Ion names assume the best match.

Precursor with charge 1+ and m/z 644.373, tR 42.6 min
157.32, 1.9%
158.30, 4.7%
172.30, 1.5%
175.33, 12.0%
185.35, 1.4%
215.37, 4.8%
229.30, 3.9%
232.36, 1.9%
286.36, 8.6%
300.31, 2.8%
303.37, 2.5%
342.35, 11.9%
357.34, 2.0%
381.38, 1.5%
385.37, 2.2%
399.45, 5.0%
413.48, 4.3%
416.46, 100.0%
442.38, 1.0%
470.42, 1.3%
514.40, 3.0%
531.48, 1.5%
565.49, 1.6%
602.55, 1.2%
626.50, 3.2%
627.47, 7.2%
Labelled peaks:
y4: 416.46
Potential peptides:
1) NGGVGIK | moderate
Measured neutral mass: 643.366 Da

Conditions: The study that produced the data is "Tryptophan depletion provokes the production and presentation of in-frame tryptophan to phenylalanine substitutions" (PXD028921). Material from Homo sapiens was analysed. The study asks how human cancer cells keep translating proteins across tryptophan codons when interferon-gamma induces tryptophan depletion. These runs are anti-V5 immunoprecipitations of a V5-ATF4(1-63)-tGFP +1 frameshift reporter from mock-treated or interferon-gamma-treated melanoma cells. They were searched for frameshift, bypass and codon-reassignment peptides at tryptophan 93. Sample details: material: cells; treatment: mock; extract: anti-V5 immunoprecipitation, in-gel tryptic digest; method: nanoLC-MS/MS, Orbitrap Fusion. The proteins were cleaved with trypsin. Fragmentation = HCD. Fragment tolerance: 0.5 m/z.